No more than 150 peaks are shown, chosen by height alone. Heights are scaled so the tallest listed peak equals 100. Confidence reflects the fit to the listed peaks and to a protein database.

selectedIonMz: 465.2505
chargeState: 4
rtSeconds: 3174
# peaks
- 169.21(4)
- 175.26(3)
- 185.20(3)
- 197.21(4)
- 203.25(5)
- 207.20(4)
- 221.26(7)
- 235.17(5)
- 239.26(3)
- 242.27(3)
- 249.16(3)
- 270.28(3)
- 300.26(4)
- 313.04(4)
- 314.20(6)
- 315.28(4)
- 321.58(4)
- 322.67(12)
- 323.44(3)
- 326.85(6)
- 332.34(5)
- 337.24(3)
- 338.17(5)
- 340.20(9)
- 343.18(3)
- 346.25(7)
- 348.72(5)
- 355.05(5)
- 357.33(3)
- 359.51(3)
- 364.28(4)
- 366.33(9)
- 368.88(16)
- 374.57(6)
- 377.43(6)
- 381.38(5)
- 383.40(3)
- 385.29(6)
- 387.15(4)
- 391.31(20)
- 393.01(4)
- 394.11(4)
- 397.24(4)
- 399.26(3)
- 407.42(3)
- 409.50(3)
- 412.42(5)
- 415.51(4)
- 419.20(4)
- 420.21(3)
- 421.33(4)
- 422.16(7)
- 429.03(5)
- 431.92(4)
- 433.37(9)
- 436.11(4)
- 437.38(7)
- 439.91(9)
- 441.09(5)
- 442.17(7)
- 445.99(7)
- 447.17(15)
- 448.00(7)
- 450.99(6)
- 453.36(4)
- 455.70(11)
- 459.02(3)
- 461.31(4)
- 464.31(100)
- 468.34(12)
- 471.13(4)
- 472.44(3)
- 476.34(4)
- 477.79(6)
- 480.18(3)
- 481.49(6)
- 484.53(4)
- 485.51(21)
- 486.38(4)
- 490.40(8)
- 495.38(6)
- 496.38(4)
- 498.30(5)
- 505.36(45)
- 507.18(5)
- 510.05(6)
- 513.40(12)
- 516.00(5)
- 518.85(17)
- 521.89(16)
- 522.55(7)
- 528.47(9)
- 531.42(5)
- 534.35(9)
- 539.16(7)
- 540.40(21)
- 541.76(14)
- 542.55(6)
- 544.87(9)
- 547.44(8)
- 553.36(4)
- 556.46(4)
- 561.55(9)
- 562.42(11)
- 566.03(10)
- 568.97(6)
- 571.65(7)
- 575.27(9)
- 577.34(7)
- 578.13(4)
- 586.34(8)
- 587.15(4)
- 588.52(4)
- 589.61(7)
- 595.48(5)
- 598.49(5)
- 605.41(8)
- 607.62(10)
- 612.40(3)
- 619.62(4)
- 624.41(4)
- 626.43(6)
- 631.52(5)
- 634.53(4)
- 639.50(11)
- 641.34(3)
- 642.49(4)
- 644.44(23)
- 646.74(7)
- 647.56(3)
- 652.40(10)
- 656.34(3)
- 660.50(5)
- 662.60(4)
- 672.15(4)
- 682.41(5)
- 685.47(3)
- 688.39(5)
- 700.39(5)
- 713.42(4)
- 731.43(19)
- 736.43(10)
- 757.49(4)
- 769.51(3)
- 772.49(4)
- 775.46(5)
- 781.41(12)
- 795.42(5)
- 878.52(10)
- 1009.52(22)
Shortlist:
* SRHSAIEIDIPVVTHPS - 99%
PTMs: none | Precursor error: -0.8 ppm | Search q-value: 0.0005 | From protein: Claudin-12 (CLDN12, A0A6J0T404) | Residues: 229-245 | Organism: Pogona vitticeps
Ion assignments: 340.20 y3, 540.40 y5, 736.43 y7, 368.88 y7++, 468.34 b4, 270.28 b5++, 652.40 b6, 781.41 b7, 391.31 b7++, 1009.52 b9, 505.36 b9++, 185.20 y2-H2O

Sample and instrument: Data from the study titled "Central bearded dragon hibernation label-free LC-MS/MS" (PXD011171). The sample material stems from Pogona vitticeps. Proteins were subjected to digestion with trypsin. Instrument used: Orbitrap Fusion Lumos. Fragments were measured at unit resolution, so match them within 0.5 m/z.